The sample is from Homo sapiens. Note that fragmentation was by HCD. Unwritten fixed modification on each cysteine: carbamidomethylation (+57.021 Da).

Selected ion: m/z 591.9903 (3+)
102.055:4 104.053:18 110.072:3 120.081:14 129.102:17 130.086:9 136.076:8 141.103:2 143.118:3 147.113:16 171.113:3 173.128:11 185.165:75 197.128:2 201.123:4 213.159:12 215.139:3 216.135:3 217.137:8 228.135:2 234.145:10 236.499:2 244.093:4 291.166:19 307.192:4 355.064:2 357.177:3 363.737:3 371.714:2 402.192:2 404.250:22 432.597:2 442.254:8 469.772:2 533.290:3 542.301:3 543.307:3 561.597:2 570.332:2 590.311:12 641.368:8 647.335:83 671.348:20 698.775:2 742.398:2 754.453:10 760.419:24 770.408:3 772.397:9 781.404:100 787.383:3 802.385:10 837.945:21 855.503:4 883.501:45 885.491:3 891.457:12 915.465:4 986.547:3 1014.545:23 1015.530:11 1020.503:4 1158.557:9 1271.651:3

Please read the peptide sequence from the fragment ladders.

The precursor, m/z 591.9903 with charge state 3+, has neutral mass 1772.949 Da.

y ions, from the C-terminus, starting at water plus a proton (19.018):
y1 147.113: +128.095 = K
y2 234.145: +87.032 = S
y3 291.166: +57.021 = G
y4 404.250: +113.084 = L/I
y5 533.290: +129.040 = E
y6 590.311: +57.021 = G
y7 647.335: +57.024 = G
y8 760.419: +113.084 = L/I
y9 891.457: +131.038 = M
y10 1020.503: +129.046 = E
The gap from the last y ion to the whole peptide (MH+) is 753.45, which corresponds to an open gap

b series read N-terminus first; origin at a proton (1.007):
b2 213.159: +212.152 = a gap that fits L/I + V (order open)
b ion 570.332: +357.173 = an open gap
b ion 641.368: +71.036 = A
b ion 754.453: +113.085 = L/I
b ion 883.501: +129.048 = E
b ion 1014.545: +131.044 = M

Result: (212.152 Da)(357.173 Da)ALEMLGGELGSK, incomplete where a mass is shown. Leu and Ile weigh the same, so both are written L.

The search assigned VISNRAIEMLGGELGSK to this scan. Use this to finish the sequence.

- VI: calculated 212.152, observed 212.152
- SNR: calculated 357.176, observed 357.173
Total: 1772.945 Da calculated, 1772.949 Da from the precursor.

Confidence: confident, 99%
Labelled peaks:
102.06 imm. E
104.05 imm. M
129.10 y_1-18
130.09 y_1-17
143.12 int. LG-28
147.11 y_1
171.11 int. LG
173.13 int. IS-28
185.17 a_2
201.12 int. IS
213.16 b_2
216.14 y_2-18
228.14 int. LGG
234.15 y_2
244.09 int. GGE
291.17 y_3
357.18 int. LGGE
404.25 y_4
442.25 b_8(2+)
533.29 y_5
570.33 b_5
590.31 y_6
641.37 b_6
647.34 y_7
742.40 b_14(2+)
754.45 b_7
760.42 y_8
772.40 y_15-18(2+)
781.40 y_15(2+)
837.95 y_16(2+)
855.50 a_8
883.50 b_8
891.46 y_9
986.55 a_9
1014.55 b_9
1020.50 y_10